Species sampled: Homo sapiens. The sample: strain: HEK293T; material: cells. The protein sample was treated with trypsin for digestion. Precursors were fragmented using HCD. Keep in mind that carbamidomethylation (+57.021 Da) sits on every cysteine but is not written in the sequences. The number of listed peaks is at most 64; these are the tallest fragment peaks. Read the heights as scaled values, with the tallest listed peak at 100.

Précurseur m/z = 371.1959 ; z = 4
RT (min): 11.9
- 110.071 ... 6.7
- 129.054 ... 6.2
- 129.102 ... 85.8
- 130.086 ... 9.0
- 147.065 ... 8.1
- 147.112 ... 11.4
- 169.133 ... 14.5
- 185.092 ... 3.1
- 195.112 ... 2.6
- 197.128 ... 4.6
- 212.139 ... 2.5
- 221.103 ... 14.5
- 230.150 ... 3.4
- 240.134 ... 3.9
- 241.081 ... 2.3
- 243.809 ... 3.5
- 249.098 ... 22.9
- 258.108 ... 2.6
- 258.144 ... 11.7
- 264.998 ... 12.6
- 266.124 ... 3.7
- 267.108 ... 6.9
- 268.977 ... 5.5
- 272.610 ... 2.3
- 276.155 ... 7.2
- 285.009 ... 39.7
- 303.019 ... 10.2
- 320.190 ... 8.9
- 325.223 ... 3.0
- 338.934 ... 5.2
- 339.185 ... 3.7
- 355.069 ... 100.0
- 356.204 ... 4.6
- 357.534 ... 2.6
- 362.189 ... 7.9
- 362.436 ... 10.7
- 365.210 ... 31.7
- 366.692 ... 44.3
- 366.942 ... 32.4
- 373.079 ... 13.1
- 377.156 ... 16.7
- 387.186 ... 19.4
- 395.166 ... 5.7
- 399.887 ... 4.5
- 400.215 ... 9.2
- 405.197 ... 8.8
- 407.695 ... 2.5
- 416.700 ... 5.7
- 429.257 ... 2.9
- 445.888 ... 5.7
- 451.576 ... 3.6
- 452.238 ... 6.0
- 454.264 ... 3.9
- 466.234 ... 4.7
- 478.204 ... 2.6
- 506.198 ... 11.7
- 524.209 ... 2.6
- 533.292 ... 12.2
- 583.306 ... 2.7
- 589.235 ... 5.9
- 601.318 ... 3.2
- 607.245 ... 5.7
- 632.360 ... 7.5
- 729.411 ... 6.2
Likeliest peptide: EHQETKPVKEEK (99%)
Formula: C63H104N18O23
Precursor error: +1.6 ppm
Explained intensity: 62%
Cleavages seen: 11 of 11
Protein's organism: Homo sapiens
Assigned peaks: y1-H2O = 129.102, prec-H2O 4+ = 366.692, prec-H2O 4+ 13C = 366.942, y6 2+ = 365.210, b2-H2O = 249.098, y3-H2O = 387.186, b3-H2O = 377.156, internal-PV-CO = 169.133, y4 = 533.292, b4-H2O = 506.198, y2-H2O = 258.144, y1 = 147.112, y1-NH3 = 130.086, y8 3+ = 320.190, y3 = 405.197, y5 = 632.360, y2 = 276.155, b2 = 267.108, imm(H) = 110.071, y6 = 729.411, b11 3+ = 445.888, b5-H2O = 607.245, b3 = 395.166, b7-H2O 2+ = 416.700, y11 4+ = 338.934, b8-H2O 2+ = 466.234, y6-H2O 2+ = 356.204, internal-PV = 197.128, internal-PVKE = 454.264, y11 4+ 13C = 339.185, internal-HQ = 266.124, y11 3+ = 451.576, y6 3+ = 243.809, internal-TK = 230.150, internal-KPV = 325.223, y7 2+ = 429.257, internal-PVKEE = 583.306, internal-QE = 258.108, b4 = 524.209, internal-TK-H2O = 212.139